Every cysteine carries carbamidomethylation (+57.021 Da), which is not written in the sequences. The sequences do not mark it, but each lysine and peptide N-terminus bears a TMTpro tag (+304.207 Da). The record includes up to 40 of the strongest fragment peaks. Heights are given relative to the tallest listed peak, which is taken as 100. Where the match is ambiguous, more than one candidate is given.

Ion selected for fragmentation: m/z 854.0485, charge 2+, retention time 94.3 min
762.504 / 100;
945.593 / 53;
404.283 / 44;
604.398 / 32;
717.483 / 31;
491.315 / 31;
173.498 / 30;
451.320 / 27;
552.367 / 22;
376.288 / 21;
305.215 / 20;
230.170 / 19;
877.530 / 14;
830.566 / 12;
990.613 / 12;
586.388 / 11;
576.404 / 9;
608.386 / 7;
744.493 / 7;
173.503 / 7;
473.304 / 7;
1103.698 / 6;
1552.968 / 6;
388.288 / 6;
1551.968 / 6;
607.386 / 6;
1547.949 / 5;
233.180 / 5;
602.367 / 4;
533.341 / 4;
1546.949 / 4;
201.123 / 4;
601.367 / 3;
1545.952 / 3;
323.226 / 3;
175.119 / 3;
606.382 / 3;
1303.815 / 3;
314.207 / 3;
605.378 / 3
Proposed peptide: VSIILDPLTK
Est. probability: 99%
Elemental formula: C67[13C]14H141N13[15N]4O21 | Error: -0.9 ppm | Share of listed intensity explained: 79% | Bonds covered: 8 of 9 | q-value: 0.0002 | Measured neutral mass: 1706.082 Da | Stretches of unproven order: P7-L8
Explained peaks: 451.320: y1; 552.367: y2; 762.504: y4; 877.530: y5; 990.613: y6; 1103.698: y7; 1303.815: y9; 404.283: b1; 491.315: b2; 604.398: b3; 717.483: b4; 830.566: b5; 945.593: b6; 744.493: y4-H2O; 473.304: b2-H2O; 586.388: b3-H2O; 376.288: a1; 576.404: a3; 201.123: int SI; 314.207: int SII; 305.215: cleaved tag

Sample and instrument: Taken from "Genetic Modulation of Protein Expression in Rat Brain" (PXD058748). Sample origin: Rattus norvegicus. Recorded for this sample: material: whole brain. Proteolysis was carried out with trypsin. Data were collected with HCD fragmentation on Orbitrap Fusion.